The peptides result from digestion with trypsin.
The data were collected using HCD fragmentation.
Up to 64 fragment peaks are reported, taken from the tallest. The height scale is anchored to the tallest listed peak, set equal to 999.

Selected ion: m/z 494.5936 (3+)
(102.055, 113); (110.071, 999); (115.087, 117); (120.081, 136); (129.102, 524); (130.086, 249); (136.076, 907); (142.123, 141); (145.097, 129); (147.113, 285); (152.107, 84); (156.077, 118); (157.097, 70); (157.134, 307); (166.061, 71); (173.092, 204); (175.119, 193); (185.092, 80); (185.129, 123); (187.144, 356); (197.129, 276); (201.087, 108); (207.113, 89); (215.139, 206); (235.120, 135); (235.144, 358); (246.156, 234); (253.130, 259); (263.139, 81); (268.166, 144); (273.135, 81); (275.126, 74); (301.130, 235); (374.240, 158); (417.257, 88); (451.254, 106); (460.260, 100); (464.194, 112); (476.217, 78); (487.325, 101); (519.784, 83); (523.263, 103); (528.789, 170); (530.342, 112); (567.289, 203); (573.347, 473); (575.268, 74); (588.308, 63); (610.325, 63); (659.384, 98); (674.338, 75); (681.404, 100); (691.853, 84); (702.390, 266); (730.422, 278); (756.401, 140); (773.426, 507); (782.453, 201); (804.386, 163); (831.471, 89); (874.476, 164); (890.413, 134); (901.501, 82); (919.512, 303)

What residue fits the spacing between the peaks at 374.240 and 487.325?
The gap amounts to 113.085; the matching residue is leucine or isoleucine (L/I) at residue mass 113.084.

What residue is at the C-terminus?
That is lysine (K).

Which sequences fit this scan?
VYYHHTGHIGGIK
Confidence in the match: very high
Also possible: none close

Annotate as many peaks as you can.
147.113 -> y_1; 374.240 -> y_4; 487.325 -> y_5; 681.404 -> y_7; 782.453 -> y_8; 919.512 -> y_9; 460.260 -> y_9²⁺; 528.789 -> y_10²⁺; 610.325 -> y_11²⁺; 691.853 -> y_12²⁺; 263.139 -> b_2; 129.102 -> y_1-H2O; 130.086 -> y_1-NH3; 901.501 -> y_9-H2O; 451.254 -> y_9-H2O²⁺; 519.784 -> y_10-H2O²⁺; 235.144 -> a_2; 464.194 -> int(YYH); 110.071 -> immonium H; 136.076 -> immonium Y

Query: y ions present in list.
y1, y4, y5, y7, y8, y9, y10, y11 and y12.

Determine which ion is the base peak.
m/z 110.071 = immonium H; the immonium ion of histidine.

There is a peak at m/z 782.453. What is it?
m/z 782.453: y_8, the last 8 residues (TGHIGGIK), charge 1+.